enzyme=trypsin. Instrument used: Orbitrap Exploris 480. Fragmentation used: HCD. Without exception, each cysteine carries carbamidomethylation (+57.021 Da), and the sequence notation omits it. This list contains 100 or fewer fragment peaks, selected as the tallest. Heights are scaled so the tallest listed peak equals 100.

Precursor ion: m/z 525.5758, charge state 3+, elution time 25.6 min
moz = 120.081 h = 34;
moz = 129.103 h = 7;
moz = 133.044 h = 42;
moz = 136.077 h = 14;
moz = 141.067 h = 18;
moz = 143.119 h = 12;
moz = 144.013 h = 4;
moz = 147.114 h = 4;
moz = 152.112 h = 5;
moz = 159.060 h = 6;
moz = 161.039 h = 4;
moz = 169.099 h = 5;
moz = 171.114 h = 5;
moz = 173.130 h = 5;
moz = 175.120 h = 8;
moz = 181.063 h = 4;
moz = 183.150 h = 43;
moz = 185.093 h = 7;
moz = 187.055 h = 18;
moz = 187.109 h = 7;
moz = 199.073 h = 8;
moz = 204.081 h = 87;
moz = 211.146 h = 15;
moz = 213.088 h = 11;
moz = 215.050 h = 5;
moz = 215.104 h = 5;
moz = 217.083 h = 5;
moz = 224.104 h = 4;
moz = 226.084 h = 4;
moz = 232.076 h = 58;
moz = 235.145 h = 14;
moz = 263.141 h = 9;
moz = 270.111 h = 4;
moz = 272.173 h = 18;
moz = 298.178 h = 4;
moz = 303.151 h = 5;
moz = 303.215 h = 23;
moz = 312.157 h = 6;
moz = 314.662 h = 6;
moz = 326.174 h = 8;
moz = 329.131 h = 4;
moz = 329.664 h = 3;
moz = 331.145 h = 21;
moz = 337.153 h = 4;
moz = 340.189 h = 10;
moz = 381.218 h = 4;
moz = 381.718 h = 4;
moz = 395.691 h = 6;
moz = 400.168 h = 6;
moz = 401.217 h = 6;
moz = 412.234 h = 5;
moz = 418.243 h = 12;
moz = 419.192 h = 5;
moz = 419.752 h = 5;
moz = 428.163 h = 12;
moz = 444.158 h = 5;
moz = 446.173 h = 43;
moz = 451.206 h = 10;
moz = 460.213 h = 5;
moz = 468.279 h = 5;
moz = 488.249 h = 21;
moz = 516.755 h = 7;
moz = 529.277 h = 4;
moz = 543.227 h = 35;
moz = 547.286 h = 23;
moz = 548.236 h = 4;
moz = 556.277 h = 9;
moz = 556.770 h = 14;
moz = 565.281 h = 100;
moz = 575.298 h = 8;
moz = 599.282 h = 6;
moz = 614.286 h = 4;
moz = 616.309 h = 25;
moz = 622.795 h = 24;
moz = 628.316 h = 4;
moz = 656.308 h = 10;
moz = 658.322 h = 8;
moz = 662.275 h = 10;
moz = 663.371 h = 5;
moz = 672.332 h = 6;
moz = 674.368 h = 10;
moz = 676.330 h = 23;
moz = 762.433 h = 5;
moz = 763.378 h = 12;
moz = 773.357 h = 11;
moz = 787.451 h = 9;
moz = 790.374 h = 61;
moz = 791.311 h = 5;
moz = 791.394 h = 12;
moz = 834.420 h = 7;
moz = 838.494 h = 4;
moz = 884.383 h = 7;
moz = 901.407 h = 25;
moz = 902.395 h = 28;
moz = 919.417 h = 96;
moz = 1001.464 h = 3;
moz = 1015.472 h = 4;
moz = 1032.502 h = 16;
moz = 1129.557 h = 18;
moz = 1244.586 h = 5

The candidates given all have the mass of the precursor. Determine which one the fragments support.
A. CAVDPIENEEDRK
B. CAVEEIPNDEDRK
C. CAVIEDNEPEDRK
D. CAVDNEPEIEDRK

It is A, CAVDPIENEEDRK.

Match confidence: 0.99
Peaks accounted for:
mz,ion
129.103,y1-H2O
133.044,a1
143.119,internal AV-CO
147.114,y1
152.112,y2 2+
171.114,internal AV
183.150,internal PI-CO
185.093,internal DP-CO
187.109,internal VD-CO
204.081,a2
211.146,internal PI
213.088,internal DP
215.104,internal VD
232.076,b2
303.151,a3
303.215,y2
312.157,internal VDP
326.174,internal DPI
329.664,y5-H2O 2+
331.145,b3
340.189,internal PIE
395.691,y6 2+
401.217,y3-NH3
418.243,y3
428.163,b4-H2O
446.173,b4
451.206,y7-H2O 2+
460.213,y7 2+
516.755,y8 2+
529.277,y4-H2O
543.227,b5
547.286,y4
556.277,y9-H2O 2+
556.770,y9-NH3 2+
565.281,y9 2+
614.286,y10-NH3 2+
622.795,y10 2+
628.316,a6
656.308,b6
658.322,y5-H2O
672.332,y11 2+
676.330,y5
790.374,y6
901.407,y7-H2O
902.395,y7-NH3
919.417,y7
1015.472,y8-NH3
1032.502,y8
1129.557,y9
1244.586,y10